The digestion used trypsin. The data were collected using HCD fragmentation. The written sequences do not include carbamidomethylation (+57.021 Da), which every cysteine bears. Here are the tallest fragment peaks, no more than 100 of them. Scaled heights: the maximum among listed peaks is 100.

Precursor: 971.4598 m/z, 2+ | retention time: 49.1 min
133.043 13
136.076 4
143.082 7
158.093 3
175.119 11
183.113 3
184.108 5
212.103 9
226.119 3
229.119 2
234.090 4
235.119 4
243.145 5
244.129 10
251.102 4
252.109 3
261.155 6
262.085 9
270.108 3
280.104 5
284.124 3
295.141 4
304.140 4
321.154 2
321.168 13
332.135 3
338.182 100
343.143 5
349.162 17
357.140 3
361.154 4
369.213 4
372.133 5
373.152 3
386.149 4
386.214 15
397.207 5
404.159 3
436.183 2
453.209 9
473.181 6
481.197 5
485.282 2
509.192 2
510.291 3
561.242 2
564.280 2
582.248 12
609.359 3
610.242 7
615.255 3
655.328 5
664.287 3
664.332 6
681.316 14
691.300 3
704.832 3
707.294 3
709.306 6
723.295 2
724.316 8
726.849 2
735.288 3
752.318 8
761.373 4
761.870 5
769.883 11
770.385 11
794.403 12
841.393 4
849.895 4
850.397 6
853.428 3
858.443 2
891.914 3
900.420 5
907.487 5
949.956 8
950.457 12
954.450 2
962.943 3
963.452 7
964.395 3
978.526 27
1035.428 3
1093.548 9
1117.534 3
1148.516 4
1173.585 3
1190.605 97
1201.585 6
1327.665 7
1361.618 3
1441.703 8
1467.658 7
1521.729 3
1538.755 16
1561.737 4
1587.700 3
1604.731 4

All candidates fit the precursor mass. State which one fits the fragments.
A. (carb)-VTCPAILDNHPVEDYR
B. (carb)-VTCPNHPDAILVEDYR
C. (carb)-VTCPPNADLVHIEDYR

Answer: B
The matched b and y ions number 14 for A, 26 for B and 13 for C.

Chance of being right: 99%
Explained peaks: {"y1 +R": 175.119, "y2 +Y": 338.182, "y3 +D": 453.209, "y4 +E": 582.248, "y5 +V": 681.316, "y6 +L": 794.403, "y7 +I": 907.487, "y8 +A": 978.526, "y9 +D": 1093.548, "y10 +P": 1190.605, "y11 +H": 1327.665, "y11++": 664.332, "y12 +N": 1441.703, "y13 +P": 1538.755, "y13++": 769.883, "y14++ +C": 849.895, "y15++ +T": 900.420, "b1 +(carb)-V": 143.082, "b2 +T": 244.129, "b3 +C": 404.159, "b5 +PN": 615.255, "b6 +H": 752.318, "b8 +PD": 964.395, "b9 +A": 1035.428, "b10 +I": 1148.516, "b14": 1604.731, "y1-NH3": 158.093, "y2-NH3": 321.154, "y3-NH3": 436.183, "y5-NH3": 664.287, "y10-NH3": 1173.585, "y11-H2O++": 655.328, "y13-NH3": 1521.729, "y13-NH3++": 761.373, "y14-NH3++": 841.393, "y15-NH3++": 891.914, "b2-H2O": 226.119, "b3-H2O": 386.149, "b6-NH3": 735.288, "b14-NH3": 1587.700, "a6": 724.316, "parent-NH3++": 962.943, "internal-PN-CO": 184.108, "internal-PN": 212.103, "internal-VE": 229.119, "internal-TC-CO": 234.090, "internal-HP": 235.119, "internal-NH": 252.109, "internal-TC": 262.085, "internal-PDA": 284.124, "internal-PNH": 349.162, "internal-CPN": 372.133, "internal-PDAI": 397.207, "internal-TCPN": 473.181, "internal-CPNH": 509.192, "internal-PDAIL": 510.291, "internal-PNHPD": 561.242, "internal-PDAILV": 609.359, "immonium C(cam)": 133.043, "immonium Y": 136.076, "y13-NH3++ 13C": 761.870, "y13++ 13C": 770.385, "y14++ 13C": 850.397, "parent-NH3++ 13C": 963.452}